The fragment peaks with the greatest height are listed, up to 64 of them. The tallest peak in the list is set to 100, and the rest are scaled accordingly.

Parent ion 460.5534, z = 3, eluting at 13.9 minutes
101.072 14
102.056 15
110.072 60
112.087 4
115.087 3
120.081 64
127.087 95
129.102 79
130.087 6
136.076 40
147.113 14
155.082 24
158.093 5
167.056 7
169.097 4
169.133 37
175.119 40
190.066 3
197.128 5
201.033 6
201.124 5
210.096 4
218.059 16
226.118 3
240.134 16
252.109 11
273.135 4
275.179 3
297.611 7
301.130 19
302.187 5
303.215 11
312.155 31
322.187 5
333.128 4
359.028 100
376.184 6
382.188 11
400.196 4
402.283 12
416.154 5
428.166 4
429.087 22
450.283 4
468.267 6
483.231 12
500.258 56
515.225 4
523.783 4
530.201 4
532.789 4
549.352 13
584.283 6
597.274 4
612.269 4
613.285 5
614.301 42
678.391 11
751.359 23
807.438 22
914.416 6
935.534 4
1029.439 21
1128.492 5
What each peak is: 175.12 = y1 | 500.26 = y4 | 614.30 = y5 | 751.36 = y6 | 376.18 = y6^2+ | 914.42 = y7 | 1029.44 = y8 | 515.23 = y8^2+ | 613.29 = y10^2+ | 155.08 = b2 | 158.09 = y1-NH3 | 483.23 = y4-NH3 | 597.27 = y5-NH3 | 127.09 = a2 | 169.13 = internal PV-CO | 197.13 = internal PV | 252.11 = internal HN | 273.14 = internal YH-CO | 301.13 = internal YH | 312.16 = internal PVD | 416.15 = internal DYH | 530.20 = internal DYHN | 110.07 = immonium H | 112.09 = immonium R-NH3 | 136.08 = immonium Y
Candidate: GPPVDYHNPNNR
Probability correct: 0.99
PTMs: none
Calculated monoisotopic mass: 1378.6378 Da
Precursor error: +0.4 ppm
Intensity explained: 52%
Cleavages seen: 7 of 11
Species: Phaeodactylum tricornutum
Observed mass: 1378.638 Da
Stretches of unproven order: G1-P2, P3-V4, P9-N11

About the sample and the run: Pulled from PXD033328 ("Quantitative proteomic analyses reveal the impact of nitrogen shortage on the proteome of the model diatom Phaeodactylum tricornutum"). Origin (species): Phaeodactylum tricornutum. Sample conditions: strain: Pt1 CCMP2561; material: cells; time: 7 days. The enzyme used for digestion was trypsin. Fragmentation: HCD; instrument: Q Exactive HF.